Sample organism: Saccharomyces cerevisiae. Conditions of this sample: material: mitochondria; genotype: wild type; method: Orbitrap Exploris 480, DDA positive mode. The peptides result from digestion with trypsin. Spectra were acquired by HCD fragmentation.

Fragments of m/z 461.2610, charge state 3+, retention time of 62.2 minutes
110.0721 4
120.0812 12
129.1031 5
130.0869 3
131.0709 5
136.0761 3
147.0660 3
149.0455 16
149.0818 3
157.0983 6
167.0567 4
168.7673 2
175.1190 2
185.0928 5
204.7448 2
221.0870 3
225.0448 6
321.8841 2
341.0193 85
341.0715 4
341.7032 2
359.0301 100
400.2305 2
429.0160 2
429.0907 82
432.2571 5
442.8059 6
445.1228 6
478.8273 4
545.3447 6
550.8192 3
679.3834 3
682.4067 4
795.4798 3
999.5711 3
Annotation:
* 175.1190 = y1 +R
* 432.2571 = y4 +GSL
* 545.3447 = y5 +L
* 682.4067 = y6 +H
* 341.7032 = y6++
* 795.4798 = y7 +L
* 999.5711 = y9 +GF
* 550.8192 = y10++ +T
* 185.0928 = b2 +PS
* 157.0983 = a2
* 110.0721 = Imm-H
* 120.0812 = Imm-F
Peptide call: PSPTGFLHLGSLR
Confidence: 0.90
Calculated monoisotopic mass: 1380.7514 Da
Precursor error: +7.1 ppm
Intensity explained: 13%
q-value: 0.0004
Protein: Glutamate--tRNA ligase, mitochondrial (MSE1, P48525)
Species: Saccharomyces cerevisiae
Specificity: one end was not made by the enzyme
Order not fixed by the main ion series: P1-S2, G5-F6, G10-L12